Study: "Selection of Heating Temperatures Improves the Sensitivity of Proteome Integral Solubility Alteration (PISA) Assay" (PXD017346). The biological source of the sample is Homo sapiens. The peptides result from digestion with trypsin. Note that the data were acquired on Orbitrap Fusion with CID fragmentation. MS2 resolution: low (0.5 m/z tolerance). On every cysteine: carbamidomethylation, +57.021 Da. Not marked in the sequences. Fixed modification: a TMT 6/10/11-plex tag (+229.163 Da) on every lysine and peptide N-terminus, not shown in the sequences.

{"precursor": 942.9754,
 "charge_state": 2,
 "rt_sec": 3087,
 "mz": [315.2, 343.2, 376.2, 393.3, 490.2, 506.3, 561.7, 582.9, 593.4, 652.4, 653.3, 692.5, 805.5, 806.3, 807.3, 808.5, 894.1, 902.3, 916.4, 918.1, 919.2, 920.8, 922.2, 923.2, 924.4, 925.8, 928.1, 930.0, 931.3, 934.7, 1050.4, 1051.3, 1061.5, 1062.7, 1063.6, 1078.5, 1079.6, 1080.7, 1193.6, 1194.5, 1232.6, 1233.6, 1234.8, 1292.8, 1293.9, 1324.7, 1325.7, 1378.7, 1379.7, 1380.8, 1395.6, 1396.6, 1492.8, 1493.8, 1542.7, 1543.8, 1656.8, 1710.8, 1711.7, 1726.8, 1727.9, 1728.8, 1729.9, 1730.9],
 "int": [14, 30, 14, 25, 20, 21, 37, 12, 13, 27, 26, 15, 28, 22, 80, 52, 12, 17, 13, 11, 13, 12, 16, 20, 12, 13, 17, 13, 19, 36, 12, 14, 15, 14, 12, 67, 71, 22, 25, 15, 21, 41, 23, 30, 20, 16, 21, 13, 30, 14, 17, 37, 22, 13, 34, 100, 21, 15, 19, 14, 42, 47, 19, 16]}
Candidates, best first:
1. IFAMDENLSSIMER: 99%
Chemical formula: C78[13C]4H134N19[15N]O26S2; Error: +2.0 ppm; Share of listed intensity explained: 29%; Organism: Homo sapiens; Neutral mass: 1883.936 Da; Order not shown by the fragments: E6-N7, L8-E13
Fragment ions: 1078.5 (y9), 1193.6 (y10), 1324.7 (y11), 1395.6 (y12), 1542.7 (y13), 343.2 (b1), 692.5 (b4), 807.3 (b5), 1050.4 (b7), 1710.8 (b13), 1061.5 (y9-NH3), 1232.6 (b9-H2O), 1233.6 (b9-NH3), 315.2 (a1), 1194.5 (y10 isotope), 1234.8 (b9-NH3 isotope), 1711.7 (b13 isotope)